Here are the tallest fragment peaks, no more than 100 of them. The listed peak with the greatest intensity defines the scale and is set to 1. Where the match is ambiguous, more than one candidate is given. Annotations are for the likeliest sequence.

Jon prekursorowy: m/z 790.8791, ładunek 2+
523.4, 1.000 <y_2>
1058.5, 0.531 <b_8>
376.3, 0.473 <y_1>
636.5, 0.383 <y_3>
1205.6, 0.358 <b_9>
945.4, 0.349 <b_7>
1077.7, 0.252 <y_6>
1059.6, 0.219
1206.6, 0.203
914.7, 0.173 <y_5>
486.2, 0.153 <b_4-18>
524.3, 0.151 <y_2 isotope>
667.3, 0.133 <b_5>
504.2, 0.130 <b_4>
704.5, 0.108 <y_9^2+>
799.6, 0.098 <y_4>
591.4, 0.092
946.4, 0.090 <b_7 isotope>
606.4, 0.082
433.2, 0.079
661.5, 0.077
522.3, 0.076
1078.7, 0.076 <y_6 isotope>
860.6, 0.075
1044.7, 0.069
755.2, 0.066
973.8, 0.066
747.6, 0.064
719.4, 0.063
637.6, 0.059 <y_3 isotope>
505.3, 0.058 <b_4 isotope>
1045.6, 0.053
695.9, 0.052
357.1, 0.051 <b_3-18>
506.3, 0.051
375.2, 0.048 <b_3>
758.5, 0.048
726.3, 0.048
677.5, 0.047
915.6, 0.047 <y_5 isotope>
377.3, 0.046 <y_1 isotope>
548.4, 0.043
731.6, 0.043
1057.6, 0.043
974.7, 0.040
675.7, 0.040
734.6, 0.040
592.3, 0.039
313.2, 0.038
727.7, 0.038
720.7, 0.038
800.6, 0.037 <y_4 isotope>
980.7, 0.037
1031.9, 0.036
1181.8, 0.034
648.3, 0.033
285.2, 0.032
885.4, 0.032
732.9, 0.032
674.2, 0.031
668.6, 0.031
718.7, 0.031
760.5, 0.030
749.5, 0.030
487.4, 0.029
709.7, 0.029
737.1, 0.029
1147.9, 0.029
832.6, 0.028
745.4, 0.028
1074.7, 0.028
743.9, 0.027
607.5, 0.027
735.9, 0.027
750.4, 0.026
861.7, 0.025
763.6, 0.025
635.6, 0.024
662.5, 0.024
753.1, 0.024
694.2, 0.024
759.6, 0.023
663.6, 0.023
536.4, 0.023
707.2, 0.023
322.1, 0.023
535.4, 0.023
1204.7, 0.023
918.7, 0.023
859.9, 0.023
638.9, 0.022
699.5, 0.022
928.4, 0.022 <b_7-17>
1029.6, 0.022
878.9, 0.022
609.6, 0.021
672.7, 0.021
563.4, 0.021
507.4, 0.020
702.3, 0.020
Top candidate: (+42.01)-MNSEYDYLFK(+229.16)
ID confidence: confident
Mods: acetylation on the N-terminus and a TMT 6/10/11-plex tag on K10 | Molecular formula: C70[13C]4H106N13[15N]O22S | Intensity explained: 60% | Cleavages seen: 8 of 9 | From protein: Uncharacterized protein (PCAL00307_LOCUS5367, A0A6U1KLQ8) | Residues: 1-10 | Organism: Pelagomonas calceolata

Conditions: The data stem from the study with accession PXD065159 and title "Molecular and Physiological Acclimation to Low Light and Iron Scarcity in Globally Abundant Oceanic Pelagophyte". Species of origin: Pelagomonas calceolata. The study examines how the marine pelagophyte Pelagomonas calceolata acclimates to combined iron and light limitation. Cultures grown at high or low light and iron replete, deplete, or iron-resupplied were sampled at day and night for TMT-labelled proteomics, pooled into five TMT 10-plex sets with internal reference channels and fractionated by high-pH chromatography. Experimental condition: strain: CCMP1756; material: cells; medium: Aquil synthetic seawater; mixed conditions: iron replete, deplete and resupply at high and low light, day and night, plus pooled reference; fraction: 4. Digestion protease: trypsin. Fragmentation was carried out by CID, with LTQ Orbitrap Velos as the instrument. Fragments were measured at unit resolution, so match them within 0.5 m/z.